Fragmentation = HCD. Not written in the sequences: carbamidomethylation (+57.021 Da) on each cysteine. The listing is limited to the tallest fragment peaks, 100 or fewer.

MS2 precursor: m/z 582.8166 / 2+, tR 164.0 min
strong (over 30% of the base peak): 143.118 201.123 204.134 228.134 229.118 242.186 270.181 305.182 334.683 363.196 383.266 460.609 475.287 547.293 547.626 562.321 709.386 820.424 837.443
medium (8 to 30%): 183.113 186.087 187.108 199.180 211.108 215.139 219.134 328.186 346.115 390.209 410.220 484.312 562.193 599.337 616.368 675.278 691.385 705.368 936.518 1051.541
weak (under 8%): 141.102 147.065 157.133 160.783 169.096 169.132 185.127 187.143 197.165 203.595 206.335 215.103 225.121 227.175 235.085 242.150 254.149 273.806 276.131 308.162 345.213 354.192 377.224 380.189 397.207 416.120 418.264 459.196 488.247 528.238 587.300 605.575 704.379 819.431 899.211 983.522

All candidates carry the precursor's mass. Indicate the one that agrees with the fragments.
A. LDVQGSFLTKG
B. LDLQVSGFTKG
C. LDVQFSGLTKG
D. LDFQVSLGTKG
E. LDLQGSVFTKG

LDVQFSGLTKG (C).

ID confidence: near certain, 99%
Interpreted peaks: 204.134 y2+, 305.182 y3+, 418.264 y4+, 475.287 y5+, 562.321 y6+, 709.386 y7+, 837.443 y8+, 936.518 y9+, 1051.541 y10+, 229.118 b2+, 328.186 b3+, 187.108 y2-NH3+, 819.431 y8-H2O+, 820.424 y8-NH3+, 410.220 y8-H2O++, 211.108 b2-H2O+, 201.123 a2+